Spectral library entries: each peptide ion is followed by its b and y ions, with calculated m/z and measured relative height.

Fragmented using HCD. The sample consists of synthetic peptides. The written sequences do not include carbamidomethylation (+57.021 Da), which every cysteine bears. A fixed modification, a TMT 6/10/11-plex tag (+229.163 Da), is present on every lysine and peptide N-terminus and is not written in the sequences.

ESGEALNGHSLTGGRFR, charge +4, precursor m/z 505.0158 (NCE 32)
175.119 19 y1
296.669 2 y5 2+
322.187 4 y2
344.190 7 y9 3+
347.193 4 y6 2+
359.213 13 b1
363.197 3 y10 3+
401.211 4 y11 3+
403.735 8 y7 2+
446.245 10 b2
447.251 41 y8 2+
503.266 34 b3
515.781 15 y9 2+
544.291 31 y10 2+
562.780 2 b9 2+
601.313 48 y11 2+
632.309 100 b4
657.855 10 y12 2+
693.379 12 y6
703.346 76 b5
806.463 4 y7
816.430 12 b6
829.922 2 y16 2+
893.495 8 y8
930.473 5 b7
987.494 4 b8

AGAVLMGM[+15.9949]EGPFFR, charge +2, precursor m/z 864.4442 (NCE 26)
175.119 41 y1
301.207 42 b1
322.187 7 y2
358.229 15 b2
429.266 39 b3
528.334 76 b4
566.309 11 y4
623.330 100 y5
641.418 53 b5
752.373 10 y6
772.459 43 b6
829.480 17 b7
899.408 5 y7
956.429 26 y8
976.516 7 b8
1087.470 23 y9
1105.558 42 b9
1162.580 17 b10
1200.554 30 y10
1299.622 15 y11
1406.701 9 b12
1427.681 26 y13
1553.769 10 b13

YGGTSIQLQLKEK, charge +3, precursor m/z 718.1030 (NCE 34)
376.276 98 y1
393.234 65 b1
431.792 35 y3 2+
450.255 19 b2
488.334 50 y4 2+
505.318 73 y2
507.276 16 b3
552.363 44 y5 2+
608.324 28 b4
608.905 47 y6 2+
672.934 41 y7 2+
695.356 100 b5
729.476 17 y8 2+
772.992 23 y9 2+
808.440 55 b6
823.516 11 y10 2+
824.495 48 b11 2+
862.576 59 y3
880.538 86 y12 2+
889.017 35 b12 2+
936.499 58 b7
975.660 43 y4
1049.583 19 b8
1103.719 22 y5
1177.641 16 b9
1216.803 18 y6
1290.725 8 b10
1344.861 8 y7

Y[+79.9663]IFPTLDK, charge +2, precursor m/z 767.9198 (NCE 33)
376.276 100 y1
473.200 41 b1
491.303 18 y2
586.284 36 b2
604.387 11 y3
733.352 65 b3
802.487 72 y5
830.405 2 b4
931.453 2 b5
949.556 30 y6
1044.537 2 b6
1062.640 12 y7
1159.564 37 b7